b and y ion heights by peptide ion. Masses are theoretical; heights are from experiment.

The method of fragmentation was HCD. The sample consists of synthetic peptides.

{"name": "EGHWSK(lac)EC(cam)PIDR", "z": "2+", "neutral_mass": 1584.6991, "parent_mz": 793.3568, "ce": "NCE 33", "peaks": [[175.119,711,"y1"],[290.146,91,"y2"],[324.130,1000,"b3"],[500.283,364,"y4"],[510.210,132,"b4"],[728.836,447,"y11(2+)"],[926.400,103,"b7"],[1076.504,176,"y8"],[1456.664,103,"y11"]]}

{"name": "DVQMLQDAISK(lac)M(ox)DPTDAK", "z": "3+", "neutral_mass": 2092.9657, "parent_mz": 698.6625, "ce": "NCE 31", "peaks": [[147.113,1000,"y1"],[215.103,501,"b2"],[218.150,815,"y2"],[333.177,212,"y3"],[343.161,430,"b3"],[397.173,91,"y7(2+)"],[434.225,100,"y4"],[474.202,264,"b4"],[531.277,952,"y5"],[540.747,44,"y9(2+)"],[587.286,444,"b5"],[597.290,20,"y10(2+)"],[646.304,261,"y6"],[651.324,344,"b11(2+)"],[715.344,165,"b6"],[793.340,199,"y7"],[830.371,176,"b7"],[876.413,93,"y15(2+)"],[901.408,69,"b8"],[993.456,191,"y8"],[1014.492,63,"b9"],[1080.488,839,"y9"],[1193.572,248,"y10"],[1264.609,111,"y11"]]}

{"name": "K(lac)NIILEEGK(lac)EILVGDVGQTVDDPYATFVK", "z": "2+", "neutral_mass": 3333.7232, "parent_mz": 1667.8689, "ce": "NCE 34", "peaks": [[147.113,54,"y1"],[246.181,69,"y2"],[315.166,465,"b2"],[393.250,122,"y3"],[428.250,834,"b3"],[494.297,175,"y4"],[541.334,303,"b4"],[565.334,122,"y5"],[654.419,89,"b5"],[783.461,95,"b6"],[825.451,1000,"y7"],[912.504,104,"b7"],[940.477,124,"y8"],[969.525,48,"b8"],[1055.504,100,"y9"],[1154.573,79,"y10"],[1255.620,97,"y11"],[1255.647,97,"b22(2+)"],[1298.684,102,"b10"],[1440.701,102,"y13"],[1711.817,146,"y16"],[1923.970,48,"y18"]]}

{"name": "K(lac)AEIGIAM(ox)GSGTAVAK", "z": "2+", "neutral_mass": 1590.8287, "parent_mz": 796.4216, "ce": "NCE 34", "peaks": [[147.113,170,"y1"],[218.150,106,"y2"],[272.160,542,"b2"],[317.218,186,"y3"],[388.255,64,"y4"],[401.203,1000,"b3"],[454.729,43,"y10(2+)"],[514.287,68,"b4"],[546.325,70,"y6"],[571.309,94,"b5"],[633.357,39,"y7"],[684.393,46,"b6"],[690.378,194,"y8"],[837.413,143,"y9"],[908.451,304,"y10"],[1021.535,56,"y11"],[1078.556,448,"y12"],[1191.640,127,"y13"],[1320.683,97,"y14"],[1391.720,33,"y15"]]}

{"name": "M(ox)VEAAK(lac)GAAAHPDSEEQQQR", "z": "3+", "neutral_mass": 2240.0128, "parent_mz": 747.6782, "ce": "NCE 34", "peaks": [[175.119,37,"y1"],[247.111,217,"b2"],[303.178,15,"y2"],[376.154,194,"b3"],[388.186,11,"b7(2+)"],[431.236,20,"y3"],[447.191,52,"b4"],[494.742,4,"b10(2+)"],[518.228,23,"b5"],[558.749,48,"y9(2+)"],[559.295,57,"y4"],[627.279,85,"y10(2+)"],[662.797,19,"y11(2+)"],[669.311,4,"b13(2+)"],[688.337,49,"y5"],[698.316,43,"y12(2+)"],[718.344,5,"b6"],[733.835,33,"y13(2+)"],[762.345,217,"y14(2+)"],[817.380,23,"y6"],[846.403,6,"b8"],[862.403,165,"y15(2+)"],[897.922,160,"y16(2+)"],[904.412,168,"y7"],[917.440,3,"b9"],[933.440,182,"y17(2+)"],[988.477,14,"b10"],[997.962,188,"y18(2+)"],[1019.439,68,"y8"],[1047.496,24,"y19(2+)"],[1116.492,1000,"y9"],[1253.551,182,"y10"],[1324.588,105,"y11"],[1395.625,62,"y12"],[1466.662,15,"y13"],[1523.683,71,"y14"],[1723.799,5,"y15"]]}